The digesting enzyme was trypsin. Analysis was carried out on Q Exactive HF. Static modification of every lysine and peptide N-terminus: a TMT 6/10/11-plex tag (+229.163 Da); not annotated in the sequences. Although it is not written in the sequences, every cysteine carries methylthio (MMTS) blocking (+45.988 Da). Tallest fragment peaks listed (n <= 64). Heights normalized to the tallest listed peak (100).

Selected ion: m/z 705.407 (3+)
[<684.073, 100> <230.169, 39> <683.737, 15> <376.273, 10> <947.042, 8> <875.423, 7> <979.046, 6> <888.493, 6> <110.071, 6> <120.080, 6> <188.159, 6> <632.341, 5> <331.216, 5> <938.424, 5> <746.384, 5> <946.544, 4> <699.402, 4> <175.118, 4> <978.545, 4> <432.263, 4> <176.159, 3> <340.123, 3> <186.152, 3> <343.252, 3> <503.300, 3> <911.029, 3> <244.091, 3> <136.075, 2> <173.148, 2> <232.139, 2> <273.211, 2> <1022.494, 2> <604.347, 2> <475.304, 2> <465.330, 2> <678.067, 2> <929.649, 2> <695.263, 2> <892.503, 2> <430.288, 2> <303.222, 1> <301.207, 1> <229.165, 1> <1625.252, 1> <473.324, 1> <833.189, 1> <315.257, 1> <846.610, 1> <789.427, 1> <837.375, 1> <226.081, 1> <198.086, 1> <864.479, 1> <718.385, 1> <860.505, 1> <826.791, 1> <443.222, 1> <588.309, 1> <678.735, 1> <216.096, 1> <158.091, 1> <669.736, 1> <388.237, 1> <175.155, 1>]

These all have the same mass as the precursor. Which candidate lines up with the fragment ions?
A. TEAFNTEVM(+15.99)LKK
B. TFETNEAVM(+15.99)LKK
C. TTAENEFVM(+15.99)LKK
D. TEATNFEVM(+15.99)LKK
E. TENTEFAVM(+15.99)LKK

Choose C, TTAENEFVM(+15.99)LKK.

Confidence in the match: high, 99%
Marked peaks: 120.080 imm(F), 230.169 intact tag, 303.222 a1, 331.216 b1, 376.273 y1, 432.263 b2, 475.304 a3, 503.300 b3, 604.347 a4, 632.341 b4, 684.073 parent-64^3, 699.402 parent-18^3, 718.385 a5, 746.384 b5, 846.610 y3, 860.505 y11-64^2, 875.423 b6, 892.503 y11^2, 929.649 y4-64, 1022.494 b7